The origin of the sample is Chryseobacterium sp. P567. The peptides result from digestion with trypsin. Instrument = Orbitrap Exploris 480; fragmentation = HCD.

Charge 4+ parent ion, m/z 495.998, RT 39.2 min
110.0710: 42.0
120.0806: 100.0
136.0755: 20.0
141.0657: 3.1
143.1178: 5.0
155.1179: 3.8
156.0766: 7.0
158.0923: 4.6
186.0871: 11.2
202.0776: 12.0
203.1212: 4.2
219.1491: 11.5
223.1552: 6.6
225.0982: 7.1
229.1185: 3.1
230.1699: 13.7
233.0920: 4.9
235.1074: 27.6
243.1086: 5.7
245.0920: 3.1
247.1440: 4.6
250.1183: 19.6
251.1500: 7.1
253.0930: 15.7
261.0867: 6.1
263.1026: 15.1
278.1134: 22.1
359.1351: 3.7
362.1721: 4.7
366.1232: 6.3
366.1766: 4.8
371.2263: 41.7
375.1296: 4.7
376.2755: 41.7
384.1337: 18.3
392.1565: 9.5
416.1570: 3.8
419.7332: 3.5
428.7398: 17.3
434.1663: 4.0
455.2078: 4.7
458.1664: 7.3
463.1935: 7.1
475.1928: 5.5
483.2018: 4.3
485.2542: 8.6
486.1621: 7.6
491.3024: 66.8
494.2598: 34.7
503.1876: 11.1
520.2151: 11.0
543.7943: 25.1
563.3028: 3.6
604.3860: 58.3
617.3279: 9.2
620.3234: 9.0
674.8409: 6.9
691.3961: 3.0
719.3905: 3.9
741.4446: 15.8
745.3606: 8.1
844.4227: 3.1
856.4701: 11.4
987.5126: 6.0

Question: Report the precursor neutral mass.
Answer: Subtract 1.00728 from the m/z and multiply the result by 4: 1979.963 Da.

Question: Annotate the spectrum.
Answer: {"y1": 376.2755, "y2": 491.3024, "y3": 604.3860, "y4": 741.4446, "y4++": 371.2263, "y5": 856.4701, "y5++": 428.7398, "y6": 987.5126, "y6++": 494.2598, "y7++": 543.7943, "y8++": 617.3279, "y9++": 674.8409, "b2": 278.1134, "b3": 392.1565, "b4": 463.1935, "b5": 520.2151, "y5-H2O++": 419.7332, "y6-H2O++": 485.2542, "b2-NH3": 261.0867, "b3-NH3": 375.1296, "b5-NH3": 503.1876, "a2": 250.1183, "int NA-CO": 158.0923, "int NA": 186.0871, "int FV-CO": 219.1491, "int HL-CO": 223.1552, "int DH-CO": 225.0982, "int ID": 229.1185, "int DF-CO": 235.1074, "int NAG": 243.1086, "int FV": 247.1440, "int HL": 251.1500, "int DH": 253.0930, "int DF": 263.1026, "int DFV": 362.1721, "int DHL": 366.1766, "int MDH": 384.1337, "int VMDH": 483.2018, "immonium H": 110.0710, "immonium F": 120.0806, "immonium Y": 136.0755, "cleaved tag": 230.1699}

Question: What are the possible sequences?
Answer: NYNAGIDFVMDHLDK[TMT6plex] (confidence 99%)

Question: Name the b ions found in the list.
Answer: b2, b3, b4 and b5.

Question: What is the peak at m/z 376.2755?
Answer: The identity of the m/z 376.2755 peak is y1: the last residue (K), charge 1+.

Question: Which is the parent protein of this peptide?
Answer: Proline dehydrogenase (EG352_04195, A0AAD0YTU3, Chryseobacterium indologenes), residues 273 to 287 (shared; other genes: 1).